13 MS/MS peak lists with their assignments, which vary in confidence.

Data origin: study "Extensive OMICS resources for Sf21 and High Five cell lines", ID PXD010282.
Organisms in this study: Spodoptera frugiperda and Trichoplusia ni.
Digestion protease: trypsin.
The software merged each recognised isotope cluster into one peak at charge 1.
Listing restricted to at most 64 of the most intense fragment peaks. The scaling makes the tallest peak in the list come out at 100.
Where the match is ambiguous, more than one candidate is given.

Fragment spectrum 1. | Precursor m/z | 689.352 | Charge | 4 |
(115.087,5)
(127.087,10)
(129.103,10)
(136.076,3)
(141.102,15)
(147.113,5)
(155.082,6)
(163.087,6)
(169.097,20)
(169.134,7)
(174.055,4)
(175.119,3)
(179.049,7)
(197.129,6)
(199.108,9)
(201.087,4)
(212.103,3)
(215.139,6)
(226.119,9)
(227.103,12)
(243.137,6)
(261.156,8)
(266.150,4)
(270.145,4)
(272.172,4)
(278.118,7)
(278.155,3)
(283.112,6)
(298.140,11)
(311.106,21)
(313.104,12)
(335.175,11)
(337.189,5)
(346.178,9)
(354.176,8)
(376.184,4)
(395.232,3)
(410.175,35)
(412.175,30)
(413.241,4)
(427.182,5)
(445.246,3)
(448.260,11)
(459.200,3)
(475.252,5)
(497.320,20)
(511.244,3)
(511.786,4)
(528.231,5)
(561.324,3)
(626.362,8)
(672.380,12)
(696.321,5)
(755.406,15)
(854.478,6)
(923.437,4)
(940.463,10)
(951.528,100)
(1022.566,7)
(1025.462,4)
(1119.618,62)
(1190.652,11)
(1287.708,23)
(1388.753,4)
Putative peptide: GPW[+3.9949]NKPQQPEAETPAPAPVEEPKPR
Estimated probability: 85%
Backbone bonds with an ion: 15 of 24
Source protein: Protein CDV3 homolog (LOC118279945, A0A2H1W611)
Order taken from the database: G1-P2, W3-N4, K5-Q8, P9-E12, P22-K23
Peak labels: 127.087 [a2] | 141.102 [internal PA-CO] | 155.082 [b2] | 169.097 [internal PA] | 169.134 [internal PV-CO] | 175.119 [y1] | 197.129 [internal PV] | 199.108 [internal TP] | 201.087 [internal EA] | 226.119 [internal PQ] | 227.103 [internal PE] | 266.150 [internal PAP] | 270.145 [internal TPA] | 272.172 [y2] | 298.140 [internal PEA] | 337.189 [internal PAPA] | 354.176 [internal PQQ] | 427.182 [internal PEAE] | 459.200 [b4] | 497.320 [y4] | 511.786 [y9 2+] | 528.231 [internal PEAET] | 626.362 [y5] | 755.406 [y6] | 854.478 [y7] | 923.437 [b8-NH3] | 940.463 [b8] | 951.528 [y8] | 1022.566 [y9] | 1119.618 [y10] | 1190.652 [y11] | 1287.708 [y12] | 1388.753 [y13]

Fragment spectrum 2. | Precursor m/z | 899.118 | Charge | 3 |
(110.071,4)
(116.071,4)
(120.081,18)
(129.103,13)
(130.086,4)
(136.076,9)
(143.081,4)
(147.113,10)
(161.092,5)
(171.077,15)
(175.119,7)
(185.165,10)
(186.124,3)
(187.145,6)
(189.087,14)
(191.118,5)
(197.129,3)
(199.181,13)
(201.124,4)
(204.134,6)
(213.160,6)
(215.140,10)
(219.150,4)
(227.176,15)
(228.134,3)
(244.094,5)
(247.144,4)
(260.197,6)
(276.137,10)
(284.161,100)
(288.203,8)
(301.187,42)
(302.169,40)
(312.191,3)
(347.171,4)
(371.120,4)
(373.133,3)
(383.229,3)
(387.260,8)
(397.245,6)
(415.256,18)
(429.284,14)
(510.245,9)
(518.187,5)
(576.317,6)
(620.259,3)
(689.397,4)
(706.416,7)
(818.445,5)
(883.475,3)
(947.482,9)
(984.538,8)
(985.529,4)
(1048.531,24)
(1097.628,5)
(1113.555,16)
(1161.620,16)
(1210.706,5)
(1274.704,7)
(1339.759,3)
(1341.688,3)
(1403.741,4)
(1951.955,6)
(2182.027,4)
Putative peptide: STLLVDN[+0.9840]GTFNEELLTEELM[+15.9949]KPGK
Estimated probability: 85%
Alternative assignments: STLLVDNGTFN[+0.9840]EELLTEELM[+15.9949]KPGK, 5%
Backbone bonds with an ion: 17 of 23
Order taken from the database: S1-T2, D6-N7, G8-E12
Peak labels, assuming the first: 120.081 [Imm-F] | 129.103 [y1-H2O] | 130.086 [y1-NH3] | 147.113 [y1] | 161.092 [a2] | 171.077 [b2-H2O] | 185.165 [internal LV-CO] | 186.124 [y2-H2O] | 187.145 [internal TL-CO] | 189.087 [b2] | 197.129 [internal TL-H2O] | 199.181 [internal LL-CO] | 204.134 [y2] | 213.160 [internal LV] | 215.140 [internal TL] | 227.176 [internal LL] | 244.094 [internal NE] | 276.137 [internal M[+15.9949]K] | 284.161 [b3-H2O] | 301.187 [y3] | 302.169 [b3] | 373.133 [internal NEE] | 387.260 [a4] | 397.245 [b4-H2O] | 415.256 [b4] | 429.284 [y4] | 576.317 [y5] | 689.397 [y6] | 818.445 [y7] | 947.482 [y8] | 984.538 [y9-CH4SO] | 1048.531 [y9] | 1097.628 [y10-CH4SO] | 1161.620 [y10] | 1210.706 [y11-CH4SO] | 1274.704 [y11] | 1403.741 [y12] | 1951.955 [y17] | 2182.027 [y19]

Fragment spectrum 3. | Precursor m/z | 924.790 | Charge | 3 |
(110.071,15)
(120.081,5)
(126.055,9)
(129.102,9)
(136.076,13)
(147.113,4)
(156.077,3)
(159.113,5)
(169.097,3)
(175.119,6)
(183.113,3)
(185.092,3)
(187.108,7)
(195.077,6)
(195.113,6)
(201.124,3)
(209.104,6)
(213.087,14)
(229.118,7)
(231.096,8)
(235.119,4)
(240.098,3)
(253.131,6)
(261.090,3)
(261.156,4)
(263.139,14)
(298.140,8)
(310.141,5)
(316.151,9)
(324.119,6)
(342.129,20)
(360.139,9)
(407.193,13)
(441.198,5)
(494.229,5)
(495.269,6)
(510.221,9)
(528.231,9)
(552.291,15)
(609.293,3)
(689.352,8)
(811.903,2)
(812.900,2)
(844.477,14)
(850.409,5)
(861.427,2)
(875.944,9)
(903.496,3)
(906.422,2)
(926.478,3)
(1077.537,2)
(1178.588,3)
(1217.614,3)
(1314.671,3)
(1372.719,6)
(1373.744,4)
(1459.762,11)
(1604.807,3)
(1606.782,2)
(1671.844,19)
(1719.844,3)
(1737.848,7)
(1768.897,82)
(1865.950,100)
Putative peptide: ETEVSVEMPPPDSPTGTITLHGPHNK as its M+2 isotope
Estimated probability: 90%
Backbone bonds with an ion: 12 of 25
Order taken from the database: E1-T2, V4-M8, P11-D12, P14-L20, P23-H24
Peak labels: 110.071 [Imm-H] | 129.102 [y1-H2O] | 147.113 [y1] | 159.113 [internal VS-CO] | 169.097 [internal VS-H2O] | 185.092 [internal SP] | 187.108 [internal VS] | 195.113 [internal PP] | 201.124 [internal EV-CO] | 213.087 [b2-H2O] | 229.118 [internal EV] | 231.096 [b2] | 235.119 [internal PH] | 261.090 [internal EM] | 261.156 [y2] | 298.140 [internal EVS-H2O] | 310.141 [internal PPD] | 316.151 [internal EVS] | 342.129 [b3-H2O] | 360.139 [b3] | 407.193 [internal PPPD] | 441.198 [b4-H2O] | 495.269 [y4] | 528.231 [b5-H2O] | 552.291 [y5] | 689.352 [y6] | 875.944 [y17-H2O 2+] | 1372.719 [y13] | 1459.762 [y14] | 1671.844 [y16] | 1768.897 [y17] | 1865.950 [y18]

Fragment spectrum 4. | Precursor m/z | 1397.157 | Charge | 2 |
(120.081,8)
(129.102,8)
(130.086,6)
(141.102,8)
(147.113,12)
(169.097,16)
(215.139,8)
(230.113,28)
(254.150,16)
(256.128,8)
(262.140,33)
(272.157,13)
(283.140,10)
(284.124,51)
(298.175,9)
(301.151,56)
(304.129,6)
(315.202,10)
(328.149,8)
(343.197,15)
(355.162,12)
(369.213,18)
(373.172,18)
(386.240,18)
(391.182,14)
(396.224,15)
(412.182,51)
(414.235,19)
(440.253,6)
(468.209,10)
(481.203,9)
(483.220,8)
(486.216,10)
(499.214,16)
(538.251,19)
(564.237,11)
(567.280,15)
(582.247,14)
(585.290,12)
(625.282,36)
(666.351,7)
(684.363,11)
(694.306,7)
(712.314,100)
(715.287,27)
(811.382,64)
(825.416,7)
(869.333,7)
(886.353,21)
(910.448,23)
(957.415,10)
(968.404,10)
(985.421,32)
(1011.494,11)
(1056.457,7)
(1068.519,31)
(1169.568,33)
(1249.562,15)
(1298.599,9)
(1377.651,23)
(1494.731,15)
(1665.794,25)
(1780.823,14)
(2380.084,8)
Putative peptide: LTGAAPADQSTN[+0.9840]GNVPETGTVVSSFEDK
Estimated probability: 98%
Backbone bonds with an ion: 19 of 27
Order taken from the database: L1-T2, P6-Q9, S10-T11, G13-N14, V15-E17
Peak labels: 120.081 [Imm-F] | 129.102 [y1-H2O] | 130.086 [y1-NH3] | 141.102 [internal AP-CO] | 147.113 [y1] | 169.097 [internal AP] | 215.139 [b2] | 230.113 [internal TGA] | 254.150 [b3-H2O] | 262.140 [y2] | 272.157 [b3] | 284.124 [internal PAD] | 301.151 [internal TGAA] | 315.202 [a4] | 328.149 [internal PET] | 343.197 [b4] | 355.162 [internal APAD] | 373.172 [y3-H2O] | 386.240 [a5] | 391.182 [y3] | 396.224 [b5-H2O] | 412.182 [internal PADQ] | 414.235 [b5] | 486.216 [internal PETGT] | 499.214 [internal PADQS] | 538.251 [y4] | 585.290 [internal PETGTV] | 625.282 [y5] | 694.306 [y6-H2O] | 712.314 [y6] | 811.382 [y7] | 825.416 [b9] | 910.448 [y8] | 1011.494 [y9] | 1068.519 [y10] | 1169.568 [y11] | 1377.651 [y13-H2O] | 1494.731 [y14] | 1665.794 [y16] | 1780.823 [y17] | 2380.084 [y23]

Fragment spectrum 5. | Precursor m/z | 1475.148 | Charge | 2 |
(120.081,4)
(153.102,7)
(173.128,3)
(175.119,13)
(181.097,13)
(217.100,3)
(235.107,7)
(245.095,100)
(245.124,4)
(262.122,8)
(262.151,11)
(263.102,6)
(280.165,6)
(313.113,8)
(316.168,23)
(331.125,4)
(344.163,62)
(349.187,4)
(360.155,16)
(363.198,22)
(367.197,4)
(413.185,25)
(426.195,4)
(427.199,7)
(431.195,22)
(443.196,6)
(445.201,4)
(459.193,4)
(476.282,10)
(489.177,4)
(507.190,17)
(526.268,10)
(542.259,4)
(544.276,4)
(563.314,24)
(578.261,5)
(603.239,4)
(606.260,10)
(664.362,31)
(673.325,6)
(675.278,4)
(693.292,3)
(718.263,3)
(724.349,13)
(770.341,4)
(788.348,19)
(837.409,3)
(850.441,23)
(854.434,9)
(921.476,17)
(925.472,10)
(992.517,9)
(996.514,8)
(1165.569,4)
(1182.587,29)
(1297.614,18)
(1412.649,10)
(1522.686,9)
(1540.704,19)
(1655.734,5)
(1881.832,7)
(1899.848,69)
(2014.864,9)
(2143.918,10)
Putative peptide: DFPM[+15.9949]VSIEDPFDQDDWAAW[+3.9949]TSLTSR
Estimated probability: 50%
Alternative assignments: DFPM[+15.9949]VSIEDPFDQDDW[+3.9949]AAWTSLTSR, 40%
The doubt is over which residue is modified.
Peak labels, assuming the first: 120.081 [Imm-F] | 175.119 [y1] | 235.107 [a2] | 245.095 [b2-H2O] | 245.124 [y2-NH3] | 262.151 [y2] | 263.102 [b2] | 344.163 [internal PM[+15.9949]V] | 360.155 [b3] | 363.198 [y3] | 431.195 [internal PM[+15.9949]VS] | 476.282 [y4] | 489.177 [b4-H2O] | 507.190 [b4] | 542.259 [b5-CH4SO] | 544.276 [internal PM[+15.9949]VSI] | 563.314 [y5] | 578.261 [a5] | 603.239 [internal PFDQD] | 606.260 [b5] | 664.362 [y6] | 673.325 [internal PM[+15.9949]VSIE] | 675.278 [b6-H2O] | 693.292 [b6] | 718.263 [internal PFDQDD] | 837.409 [y7-NH3] | 854.434 [y7] | 925.472 [y8] | 996.514 [y9] | 1165.569 [y10-NH3] | 1182.587 [y10] | 1297.614 [y11] | 1412.649 [y12] | 1522.686 [y13-H2O] | 1540.704 [y13] | 1655.734 [y14] | 1881.832 [y16-H2O] | 1899.848 [y16] | 2014.864 [y17] | 2143.918 [y18]

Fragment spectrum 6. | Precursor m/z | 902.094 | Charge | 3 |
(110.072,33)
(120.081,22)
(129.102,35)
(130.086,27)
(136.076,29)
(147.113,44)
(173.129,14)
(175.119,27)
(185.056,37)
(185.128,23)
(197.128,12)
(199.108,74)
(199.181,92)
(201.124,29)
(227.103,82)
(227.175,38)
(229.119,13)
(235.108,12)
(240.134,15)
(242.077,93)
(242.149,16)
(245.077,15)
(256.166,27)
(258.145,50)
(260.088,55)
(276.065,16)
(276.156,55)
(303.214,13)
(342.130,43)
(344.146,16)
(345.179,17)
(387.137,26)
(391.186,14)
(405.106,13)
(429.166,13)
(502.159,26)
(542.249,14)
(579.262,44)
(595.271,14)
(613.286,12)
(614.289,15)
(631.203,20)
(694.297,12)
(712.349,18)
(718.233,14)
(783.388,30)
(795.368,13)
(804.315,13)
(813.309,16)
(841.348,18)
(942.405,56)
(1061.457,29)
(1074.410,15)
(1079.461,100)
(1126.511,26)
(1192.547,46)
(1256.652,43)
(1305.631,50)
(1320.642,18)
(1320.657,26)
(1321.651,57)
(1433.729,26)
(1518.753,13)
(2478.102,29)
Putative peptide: ILPEC[+57.0215]DESIENVLLHTFDSTN[+0.9840]EK
Estimated probability: 99%
Backbone bonds with an ion: 11 of 22
Source protein: Uncharacterized protein LOC118276642 (LOC118276642, A0A9R0DYB3)
Order taken from the database: P3-E4, C5-E10, N11-V12, T16-D18, S19-T20
Peak labels: 110.072 [Imm-H] | 120.081 [Imm-F] | 129.102 [y1-H2O] | 130.086 [y1-NH3] | 147.113 [y1] | 173.129 [internal SI-CO] | 199.108 [internal PE-CO] | 199.181 [a2] | 201.124 [internal SI] | 227.103 [internal PE] | 227.175 [b2] | 245.077 [internal DE] | 258.145 [y2-H2O] | 276.065 [internal C[+57.0215]D] | 276.156 [y2] | 391.186 [y3] | 405.106 [internal EC[+57.0215]D] | 502.159 [internal PEC[+57.0215]D] | 579.262 [y5] | 631.203 [internal PEC[+57.0215]DE] | 718.233 [internal PEC[+57.0215]DES] | 942.405 [y8] | 1061.457 [y9-H2O] | 1079.461 [y9] | 1126.511 [y19 2+] | 1192.547 [y10] | 1305.631 [y11] | 1518.753 [y13] | 2478.102 [y21]

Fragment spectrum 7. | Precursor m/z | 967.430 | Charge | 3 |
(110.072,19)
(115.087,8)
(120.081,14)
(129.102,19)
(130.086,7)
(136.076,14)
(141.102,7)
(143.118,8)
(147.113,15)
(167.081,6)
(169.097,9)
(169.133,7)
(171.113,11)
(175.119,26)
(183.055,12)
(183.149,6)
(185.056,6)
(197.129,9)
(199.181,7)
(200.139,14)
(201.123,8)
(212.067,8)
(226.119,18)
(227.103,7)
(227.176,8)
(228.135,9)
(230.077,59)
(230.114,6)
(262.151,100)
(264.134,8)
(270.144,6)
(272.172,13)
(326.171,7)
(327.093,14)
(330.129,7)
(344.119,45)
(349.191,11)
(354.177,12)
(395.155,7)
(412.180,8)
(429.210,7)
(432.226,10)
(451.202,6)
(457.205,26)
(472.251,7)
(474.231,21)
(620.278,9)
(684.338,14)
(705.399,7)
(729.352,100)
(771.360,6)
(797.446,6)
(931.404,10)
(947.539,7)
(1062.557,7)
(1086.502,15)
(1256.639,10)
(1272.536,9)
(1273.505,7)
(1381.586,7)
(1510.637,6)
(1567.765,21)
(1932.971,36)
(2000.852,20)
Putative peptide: DNNLVDDIPQQHETSFDSDPASPDSR as its M+1 isotope
Estimated probability: 90%
Backbone bonds with an ion: 11 of 25
Order taken from the database: D1-N2, V5-I8, P9-H12, T14-D17, S18-D19, P20-S22, P23-D24
Peak labels: 110.072 [Imm-H] | 120.081 [Imm-F] | 141.102 [internal PA-CO] | 169.097 [internal PA] | 175.119 [y1] | 200.139 [internal NL-CO] | 212.067 [b2-H2O] | 226.119 [internal PQ] | 228.135 [internal NL] | 230.077 [b2] | 262.151 [y2] | 326.171 [internal DIP] | 327.093 [b3-NH3] | 330.129 [internal VDD] | 344.119 [b3] | 354.177 [internal PQQ] | 429.210 [a4] | 457.205 [b4] | 474.231 [y4] | 620.278 [internal PQQHE] | 729.352 [y7] | 931.404 [y9] | 1381.586 [y13] | 1510.637 [y14] | 2000.852 [y18]

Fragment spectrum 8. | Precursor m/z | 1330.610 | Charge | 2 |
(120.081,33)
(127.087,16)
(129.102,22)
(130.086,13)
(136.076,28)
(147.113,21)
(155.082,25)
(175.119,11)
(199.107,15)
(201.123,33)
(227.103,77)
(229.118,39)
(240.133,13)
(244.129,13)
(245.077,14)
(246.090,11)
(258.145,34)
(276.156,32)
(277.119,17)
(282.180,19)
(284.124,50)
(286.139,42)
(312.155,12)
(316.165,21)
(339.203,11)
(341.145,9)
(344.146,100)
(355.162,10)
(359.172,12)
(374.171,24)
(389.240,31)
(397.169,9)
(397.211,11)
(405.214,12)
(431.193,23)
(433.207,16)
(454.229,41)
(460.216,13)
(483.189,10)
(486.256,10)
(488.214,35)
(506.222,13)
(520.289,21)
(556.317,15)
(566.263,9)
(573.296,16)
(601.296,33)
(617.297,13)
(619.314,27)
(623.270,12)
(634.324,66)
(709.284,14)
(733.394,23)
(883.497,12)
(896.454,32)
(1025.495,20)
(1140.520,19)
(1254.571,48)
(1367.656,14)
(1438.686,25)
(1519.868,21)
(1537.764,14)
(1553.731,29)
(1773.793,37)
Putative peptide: VEDLGPEFGYDALNN[+0.9840]EYVNMIEK
Estimated probability: 95%
Backbone bonds with an ion: 15 of 22
Order taken from the database: V1-E2, L4-F8, G9-Y10, N19-M20
Peak labels: 120.081 [Imm-F] | 127.087 [internal GP-CO] | 129.102 [y1-H2O] | 130.086 [y1-NH3] | 136.076 [Imm-Y] | 147.113 [y1] | 155.082 [internal GP] | 199.107 [internal PE-CO] | 201.123 [a2] | 227.103 [internal PE] | 229.118 [b2] | 245.077 [internal ED] | 246.090 [internal NM] | 258.145 [y2-H2O] | 276.156 [y2] | 277.119 [internal EF] | 284.124 [internal GPE] | 286.139 [internal DLG] | 344.146 [b3] | 359.172 [internal NMI] | 374.171 [internal PEF] | 389.240 [y3] | 397.211 [internal LGPE] | 431.193 [internal GPEF] | 483.189 [internal FGYD] | 488.214 [internal NMIE] | 506.222 [internal EYVN] | 617.297 [y5-NH3] | 634.324 [y5] | 709.284 [internal PEFGYD] | 733.394 [y6] | 896.454 [y7] | 1025.495 [y8] | 1140.520 [y9] | 1254.571 [y10] | 1367.656 [y11] | 1438.686 [y12] | 1553.731 [y13] | 1773.793 [y15]

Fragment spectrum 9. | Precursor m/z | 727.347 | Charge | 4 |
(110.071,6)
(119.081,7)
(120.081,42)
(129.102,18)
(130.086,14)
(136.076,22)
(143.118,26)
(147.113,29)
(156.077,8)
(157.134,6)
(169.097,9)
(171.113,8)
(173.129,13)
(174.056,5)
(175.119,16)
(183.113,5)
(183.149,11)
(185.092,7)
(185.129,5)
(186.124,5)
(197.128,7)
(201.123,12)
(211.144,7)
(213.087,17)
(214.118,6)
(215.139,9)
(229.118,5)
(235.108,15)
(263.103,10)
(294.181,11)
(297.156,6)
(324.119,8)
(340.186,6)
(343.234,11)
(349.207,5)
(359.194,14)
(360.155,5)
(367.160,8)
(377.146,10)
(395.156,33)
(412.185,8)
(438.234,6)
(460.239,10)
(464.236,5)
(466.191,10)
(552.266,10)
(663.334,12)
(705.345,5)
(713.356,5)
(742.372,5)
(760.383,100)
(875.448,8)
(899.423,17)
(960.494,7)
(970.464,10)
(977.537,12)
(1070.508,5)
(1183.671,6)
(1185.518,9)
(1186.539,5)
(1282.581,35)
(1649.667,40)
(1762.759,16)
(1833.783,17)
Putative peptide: VNGEM[+15.9949]GLDDLPPIEDLAISLPAQDTTK with a calcium ion in place of two protons (+37.947 Da) (unlocalised)
Estimated probability: 40%
Peak labels: 129.102 [y1-H2O] | 130.086 [y1-NH3] | 147.113 [y1] | 186.124 [a2] | 214.118 [b2] | 297.156 [internal PAQ] | 340.186 [internal PIE] | 349.207 [y3] | 412.185 [internal PAQD] | 464.236 [y4] | 552.266 [internal PPIED] | 663.334 [y6] | 742.372 [y7-H2O] | 760.383 [y7] | 960.494 [y9] | 1649.667 [b15] | 1762.759 [b16] | 1833.783 [b17]

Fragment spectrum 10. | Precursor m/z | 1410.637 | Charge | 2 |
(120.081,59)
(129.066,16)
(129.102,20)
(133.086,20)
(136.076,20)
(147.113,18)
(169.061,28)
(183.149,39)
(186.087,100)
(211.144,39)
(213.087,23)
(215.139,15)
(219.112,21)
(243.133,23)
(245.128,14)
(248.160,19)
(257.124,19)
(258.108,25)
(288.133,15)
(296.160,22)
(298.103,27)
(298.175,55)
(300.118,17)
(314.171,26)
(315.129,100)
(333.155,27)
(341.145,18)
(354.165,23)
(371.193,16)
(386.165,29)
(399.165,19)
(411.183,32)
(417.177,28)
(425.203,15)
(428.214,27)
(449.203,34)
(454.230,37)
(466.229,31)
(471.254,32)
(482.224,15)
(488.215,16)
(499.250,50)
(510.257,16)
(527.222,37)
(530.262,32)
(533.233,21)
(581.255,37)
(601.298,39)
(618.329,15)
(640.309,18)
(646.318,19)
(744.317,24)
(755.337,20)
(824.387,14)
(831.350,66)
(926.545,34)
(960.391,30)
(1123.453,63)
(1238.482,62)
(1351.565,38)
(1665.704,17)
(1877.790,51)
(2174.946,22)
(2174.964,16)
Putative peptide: GQELAFPLSPDWQIDYESYDW[+31.9898]TK
Estimated probability: 90%
Backbone bonds with an ion: 17 of 22
Order taken from the database: G1-Q2, P7-S9, P10-D11, W12-Q13
Peak labels: 120.081 [Imm-F] | 129.102 [y1-H2O] | 136.076 [Imm-Y] | 147.113 [y1] | 169.061 [b2-NH3] | 183.149 [internal PL-CO] | 186.087 [b2] | 211.144 [internal PL] | 213.087 [internal PD] | 215.139 [internal EL-CO] | 219.112 [internal AF] | 243.133 [internal EL] | 245.128 [internal FP] | 248.160 [y2] | 258.108 [internal QE] | 296.160 [internal ELA-H2O] | 298.103 [b3-NH3] | 298.175 [internal PLS] | 300.118 [internal SPD] | 314.171 [internal ELA] | 315.129 [b3] | 371.193 [internal QEL] | 399.165 [internal PDW] | 411.183 [b4-NH3] | 428.214 [b4] | 449.203 [y3-NH3] | 466.229 [y3] | 471.254 [a5] | 482.224 [b5-NH3] | 499.250 [b5] | 510.257 [internal PLSPD] | 527.222 [internal PDWQ] | 581.255 [y4] | 640.309 [internal PDWQI] | 646.318 [b6] | 744.317 [y5] | 755.337 [internal PDWQID] | 831.350 [y6] | 960.391 [y7] | 1123.453 [y8] | 1238.482 [y9] | 1351.565 [y10] | 1665.704 [y12] | 1877.790 [y14] | 2174.964 [y17]

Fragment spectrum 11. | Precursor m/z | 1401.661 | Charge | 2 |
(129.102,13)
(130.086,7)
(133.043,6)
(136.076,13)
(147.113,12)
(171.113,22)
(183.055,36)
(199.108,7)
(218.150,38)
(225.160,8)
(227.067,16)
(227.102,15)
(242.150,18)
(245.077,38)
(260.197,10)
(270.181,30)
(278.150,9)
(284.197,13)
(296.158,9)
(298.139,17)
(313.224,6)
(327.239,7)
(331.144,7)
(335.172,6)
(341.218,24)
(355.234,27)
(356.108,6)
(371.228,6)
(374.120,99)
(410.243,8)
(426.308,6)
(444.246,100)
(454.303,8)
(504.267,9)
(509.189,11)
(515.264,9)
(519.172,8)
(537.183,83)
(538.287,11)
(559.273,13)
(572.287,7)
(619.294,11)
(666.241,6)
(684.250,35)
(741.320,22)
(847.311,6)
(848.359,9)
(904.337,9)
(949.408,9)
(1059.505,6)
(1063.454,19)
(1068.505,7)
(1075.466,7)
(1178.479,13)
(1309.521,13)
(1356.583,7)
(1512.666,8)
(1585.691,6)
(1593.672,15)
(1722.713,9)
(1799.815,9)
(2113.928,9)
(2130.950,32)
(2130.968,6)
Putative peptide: VAVALC[+57.0215]GPPTIEGNLMDNTNDDDELK as its M+1 isotope
Estimated probability: 90%
Backbone bonds with an ion: 16 of 25
Order taken from the database: V1-A2, C6-G7, P8-I11, G13-L15, N20-D21, D23-E24
Peak labels: 129.102 [y1-H2O] | 130.086 [y1-NH3] | 133.043 [Imm-C(cam)] | 147.113 [y1] | 171.113 [b2] | 242.150 [internal AVA] | 260.197 [y2] | 270.181 [b3] | 284.197 [internal VAL] | 313.224 [a4] | 331.144 [internal LC[+57.0215]G] | 341.218 [b4] | 355.234 [internal AVAL] | 371.228 [y3-H2O] | 426.308 [a5] | 454.303 [b5] | 504.267 [y4] | 538.287 [internal PPTIE] | 619.294 [y5] | 848.359 [y7] | 949.408 [y8] | 1063.454 [y9] | 1178.479 [y10] | 1309.521 [y11] | 1593.672 [y14] | 1722.713 [y15] | 2113.928 [y19-NH3] | 2130.950 [y19]

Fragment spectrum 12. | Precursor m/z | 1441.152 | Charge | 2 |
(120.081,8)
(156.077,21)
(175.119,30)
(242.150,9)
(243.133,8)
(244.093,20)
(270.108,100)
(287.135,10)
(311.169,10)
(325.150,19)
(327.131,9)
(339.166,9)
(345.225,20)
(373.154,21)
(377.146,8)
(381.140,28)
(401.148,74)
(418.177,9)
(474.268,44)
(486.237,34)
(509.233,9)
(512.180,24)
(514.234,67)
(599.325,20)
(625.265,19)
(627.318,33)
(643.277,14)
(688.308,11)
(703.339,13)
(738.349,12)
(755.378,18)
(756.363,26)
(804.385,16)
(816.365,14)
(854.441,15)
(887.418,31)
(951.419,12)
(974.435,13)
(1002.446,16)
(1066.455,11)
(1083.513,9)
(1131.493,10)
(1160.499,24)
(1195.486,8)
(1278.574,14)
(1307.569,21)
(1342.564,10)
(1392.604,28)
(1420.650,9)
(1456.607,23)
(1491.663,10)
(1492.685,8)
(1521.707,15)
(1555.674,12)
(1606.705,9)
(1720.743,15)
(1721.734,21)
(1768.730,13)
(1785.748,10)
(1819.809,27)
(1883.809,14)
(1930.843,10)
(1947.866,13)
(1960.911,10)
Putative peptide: IEPGDMILQVNDVNFEDM[+15.9949]TNDEAVR as its M+1 isotope
Estimated probability: 85%
Alternative assignments: IEPGDMILQ[+0.9840]VNDVNFEDM[+15.9949]TNDEAVR, 5%
The extra dalton could be deamidation or an isotope peak.
Backbone bonds with an ion: 15 of 24
Order taken from the database: I1-E2, P3-M6, L8-Q9, V10-D12, N20-D21, A23-V24
Peak labels, assuming the first: 120.081 [Imm-F] | 175.119 [y1] | 243.133 [b2] | 270.108 [internal PGD] | 345.225 [y3] | 401.148 [internal PGDM] | 474.268 [y4] | 514.234 [internal PGDMI] | 625.265 [b6-H2O] | 627.318 [internal PGDMIL] | 643.277 [b6] | 703.339 [y6] | 738.349 [b7-H2O] | 756.363 [b7] | 804.385 [y7] | 887.418 [y8-CH4SO] | 951.419 [y8] | 1002.446 [y9-CH4SO] | 1066.455 [y9] | 1131.493 [y10-CH4SO] | 1195.486 [y10] | 1342.564 [y11] | 1392.604 [y12-CH4SO] | 1456.607 [y12] | 1555.674 [y13] | 1606.705 [y14-CH4SO] | 1720.743 [y15-CH4SO] | 1721.734 [y15-CH4SO iso1] | 1819.809 [y16-CH4SO] | 1883.809 [y16] | 1947.866 [y17-CH4SO]

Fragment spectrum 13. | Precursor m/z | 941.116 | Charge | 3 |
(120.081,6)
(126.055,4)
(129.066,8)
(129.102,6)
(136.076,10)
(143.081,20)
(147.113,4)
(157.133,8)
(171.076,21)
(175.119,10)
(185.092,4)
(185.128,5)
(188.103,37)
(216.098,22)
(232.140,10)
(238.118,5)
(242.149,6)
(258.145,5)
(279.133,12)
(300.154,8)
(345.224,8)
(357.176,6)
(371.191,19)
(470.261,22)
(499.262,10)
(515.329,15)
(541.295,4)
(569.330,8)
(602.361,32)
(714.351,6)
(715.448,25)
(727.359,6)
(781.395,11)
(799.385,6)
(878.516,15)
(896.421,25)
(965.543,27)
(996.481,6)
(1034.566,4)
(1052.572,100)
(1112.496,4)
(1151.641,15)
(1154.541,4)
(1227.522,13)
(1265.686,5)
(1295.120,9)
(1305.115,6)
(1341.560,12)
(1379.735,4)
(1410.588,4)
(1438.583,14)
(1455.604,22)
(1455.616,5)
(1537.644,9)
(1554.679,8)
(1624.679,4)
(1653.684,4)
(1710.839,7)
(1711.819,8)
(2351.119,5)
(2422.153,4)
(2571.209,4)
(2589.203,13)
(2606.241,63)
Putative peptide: NTPSASRPANN[+0.9840]SEDNNVSSYLSGLLGR
Estimated probability: 70%
Alternative assignments: NTPSASRPANNSEDN[+0.9840]NVSSYLSGLLGR, 15%
The doubt is over which residue is modified.
Source protein: SFRICE_032560 (SFRICE_032560, A0A2H1WJD5)
Peak labels, assuming the first: 136.076 [Imm-Y] | 175.119 [y1] | 185.092 [internal PS] | 188.103 [a2] | 216.098 [b2] | 232.140 [y2] | 258.145 [internal LSG] | 345.224 [y3] | 357.176 [internal TPSA] | 499.262 [internal PSASR] | 515.329 [y5] | 602.361 [y6] | 714.351 [b7] | 715.448 [y7] | 878.516 [y8] | 965.543 [y9] | 996.481 [b10] | 1034.566 [y10-H2O] | 1052.572 [y10] | 1151.641 [y11] | 1265.686 [y12] | 1295.120 [y25-NH3 2+] | 1379.735 [y13] | 1653.684 [b16-NH3] | 1710.839 [y16] | 2351.119 [y22] | 2422.153 [y23] | 2589.203 [y25-NH3] | 2606.241 [y25]